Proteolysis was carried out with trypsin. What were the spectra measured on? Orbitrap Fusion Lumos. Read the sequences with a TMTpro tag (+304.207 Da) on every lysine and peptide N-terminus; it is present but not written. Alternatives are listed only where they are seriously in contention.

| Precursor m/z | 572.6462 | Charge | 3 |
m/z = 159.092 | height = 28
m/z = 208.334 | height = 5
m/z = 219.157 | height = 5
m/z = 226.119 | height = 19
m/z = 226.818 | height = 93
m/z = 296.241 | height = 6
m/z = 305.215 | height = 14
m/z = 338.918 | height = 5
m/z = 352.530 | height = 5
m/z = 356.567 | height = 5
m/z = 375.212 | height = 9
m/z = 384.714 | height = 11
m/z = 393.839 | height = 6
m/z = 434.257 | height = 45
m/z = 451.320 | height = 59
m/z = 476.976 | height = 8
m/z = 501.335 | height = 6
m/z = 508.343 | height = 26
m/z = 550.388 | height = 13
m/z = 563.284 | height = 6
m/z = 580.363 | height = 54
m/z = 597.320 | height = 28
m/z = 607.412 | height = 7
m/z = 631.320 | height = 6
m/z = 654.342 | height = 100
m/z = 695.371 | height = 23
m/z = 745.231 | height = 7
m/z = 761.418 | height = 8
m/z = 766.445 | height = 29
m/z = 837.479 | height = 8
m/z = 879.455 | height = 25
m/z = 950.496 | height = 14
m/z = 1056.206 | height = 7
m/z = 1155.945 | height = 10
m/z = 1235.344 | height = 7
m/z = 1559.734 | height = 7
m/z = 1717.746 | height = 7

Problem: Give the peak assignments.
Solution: b3 at 654.342 | y1 at 451.320 | y2 at 580.363 | b1 at 434.257 | y3 at 766.445 | imm(W) at 159.092 | b2 at 597.320 | b5 at 879.455 | int(PQ) at 226.119 | b6 at 950.496 | whole tag at 305.215 | y3-17^2 at 375.212 | y4 at 837.479

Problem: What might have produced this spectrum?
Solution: EYGPQAWEK - very strong

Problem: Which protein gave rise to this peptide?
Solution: Phosphoglycerate mutase (Bd1653, Q6MMH7), residues 72 to 80.

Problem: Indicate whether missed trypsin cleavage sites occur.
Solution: None were missed.

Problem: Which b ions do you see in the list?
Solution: b1, b2, b3, b5 and b6.